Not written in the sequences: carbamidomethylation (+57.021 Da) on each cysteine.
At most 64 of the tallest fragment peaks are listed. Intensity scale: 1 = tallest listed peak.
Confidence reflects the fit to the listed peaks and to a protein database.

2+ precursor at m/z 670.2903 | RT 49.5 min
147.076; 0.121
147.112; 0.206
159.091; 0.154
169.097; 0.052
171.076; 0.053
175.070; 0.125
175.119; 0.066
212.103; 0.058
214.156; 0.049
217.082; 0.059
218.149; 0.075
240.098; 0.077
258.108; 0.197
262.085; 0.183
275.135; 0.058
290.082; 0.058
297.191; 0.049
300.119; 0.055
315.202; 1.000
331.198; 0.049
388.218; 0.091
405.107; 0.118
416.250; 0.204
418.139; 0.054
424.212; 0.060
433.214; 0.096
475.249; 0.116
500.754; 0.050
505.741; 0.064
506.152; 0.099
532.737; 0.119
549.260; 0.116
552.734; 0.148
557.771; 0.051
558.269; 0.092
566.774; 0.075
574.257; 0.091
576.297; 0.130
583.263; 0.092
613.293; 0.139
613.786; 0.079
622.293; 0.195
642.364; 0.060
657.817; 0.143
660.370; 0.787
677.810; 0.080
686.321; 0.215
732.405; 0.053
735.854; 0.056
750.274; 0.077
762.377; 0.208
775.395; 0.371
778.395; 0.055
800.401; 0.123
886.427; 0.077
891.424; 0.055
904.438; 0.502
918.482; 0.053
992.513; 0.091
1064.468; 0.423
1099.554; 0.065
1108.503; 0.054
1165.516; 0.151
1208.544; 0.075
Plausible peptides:
- SSTCEDPFTPAK - high
Elemental formula: C56H86N14O22S
Theoretical neutral mass: 1338.5762 Da
Mass error: -7.6 ppm
Matched intensity: 59%
Backbone bonds with an ion: 9 of 11
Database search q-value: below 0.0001
Order not shown by the fragments: P7-F8
Explained peaks: 147.112 [y1]; 218.149 [y2]; 315.202 [y3]; 416.250 [y4]; 660.370 [y6]; 775.395 [y7]; 904.438 [y8]; 1064.468 [y9]; 532.737 [y9^2]; 1165.516 [y10]; 583.263 [y10^2]; 175.070 [b2]; 297.191 [y3-H2O]; 642.364 [y6-H2O]; 886.427 [y8-H2O]; 574.257 [y10-H2O^2]; 258.108 [b3-H2O]; 418.139 [b4-H2O]; 147.076 [a2]; 169.097 [internal-PA]; 262.085 [internal-TC]; 290.082 [internal-CE]; 405.107 [internal-CED]; 506.152 [internal-TCED]
Probable co-eluting peptide: RIEHNQSYSQAGVTDTEWTSGPSK, charge 4, m/z 670.32; its peaks: 331.198 [y3]; 388.218 [y4]; 475.249 [y5]; 576.297 [y6]; 762.377 [y7]; 778.395 [b6]; 891.424 [y8]; 1208.544 [y11]

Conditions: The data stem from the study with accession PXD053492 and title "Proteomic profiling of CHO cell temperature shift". Origin (species): Cricetulus griseus. Sample details: strain: CHO-K1 (monoclonal antibody producing); material: cells; medium: SFM-II; treatment: temperature shift to 31 °C. Proteolysis: trypsin. Mass spectrometer: Orbitrap Eclipse. Fragmentation method: HCD.